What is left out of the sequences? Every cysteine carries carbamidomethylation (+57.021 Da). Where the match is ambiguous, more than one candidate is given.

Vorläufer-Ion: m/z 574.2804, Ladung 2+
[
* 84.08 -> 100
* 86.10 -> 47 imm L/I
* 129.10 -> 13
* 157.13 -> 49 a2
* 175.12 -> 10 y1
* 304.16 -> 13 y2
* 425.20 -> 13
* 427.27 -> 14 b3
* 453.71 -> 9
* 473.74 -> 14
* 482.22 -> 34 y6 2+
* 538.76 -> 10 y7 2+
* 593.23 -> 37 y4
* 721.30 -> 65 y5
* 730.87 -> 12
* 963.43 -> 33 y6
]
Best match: ALK[GG]QCEER
ID confidence: 99%
Other contenders: n/a
Theoretical neutral mass: 1146.5452 Da
Cleavages seen: 6 of 7
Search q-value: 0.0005
From protein: Lysosomal cobalamin transport escort protein LMBD1 (Lmbrd1, Q8K0B2)
Protein's organism: Mus musculus
Observed mass: 1146.546 Da
Stretches of unproven order: C5-E6

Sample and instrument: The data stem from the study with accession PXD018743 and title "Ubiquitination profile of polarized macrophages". The sample analysed here came from Mus musculus. Conditions of this sample: material: macrophages; treatment: vehicle (PBS); extract: K-ε-GG ubiquitin remnant peptide enrichment. The digesting enzyme was trypsin. Measured on Q Exactive (HCD).